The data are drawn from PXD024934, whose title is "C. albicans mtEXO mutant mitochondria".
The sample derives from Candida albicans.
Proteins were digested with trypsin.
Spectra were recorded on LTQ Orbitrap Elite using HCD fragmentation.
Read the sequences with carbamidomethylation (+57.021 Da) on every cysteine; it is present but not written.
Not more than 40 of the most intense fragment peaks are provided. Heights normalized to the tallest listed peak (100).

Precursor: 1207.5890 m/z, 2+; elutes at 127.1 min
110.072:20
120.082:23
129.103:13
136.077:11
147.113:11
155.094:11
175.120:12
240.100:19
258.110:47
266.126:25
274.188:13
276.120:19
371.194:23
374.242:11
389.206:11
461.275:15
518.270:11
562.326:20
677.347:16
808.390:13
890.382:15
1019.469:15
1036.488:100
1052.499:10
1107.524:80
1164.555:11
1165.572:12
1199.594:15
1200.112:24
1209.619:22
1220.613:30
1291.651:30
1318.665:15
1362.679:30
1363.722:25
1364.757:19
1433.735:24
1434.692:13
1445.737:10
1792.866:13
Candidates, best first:
#1 SSTIFSTEQAAAIAPMMDTSNLK: very high
Modifications: none | Elemental formula: C102H168N26O37S2 | Theoretical neutral mass: 2413.1505 Da | Precursor error: +5.4 ppm | Share of listed intensity explained: 64% | Cleavages seen: 14 of 22 | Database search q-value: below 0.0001 | Neutral mass: 2413.163 Da | Order not fixed by the main ion series: S1-T3, F5-Q9, P15-M16, N21-L22
Peak assignments:
y1	147.113
y3	374.242
y4	461.275
y5	562.326
y6	677.347
y7	808.390
y9	1036.488
y10	1107.524
y11	1220.613
y12	1291.651
y13	1362.679
y14	1433.735
b3	276.120
b4	389.206
b10	1052.499
y1-H2O	129.103
y9-NH3	1019.469
b3-H2O	258.110
b4-H2O	371.194
b5-H2O	518.270
Imm-F	120.082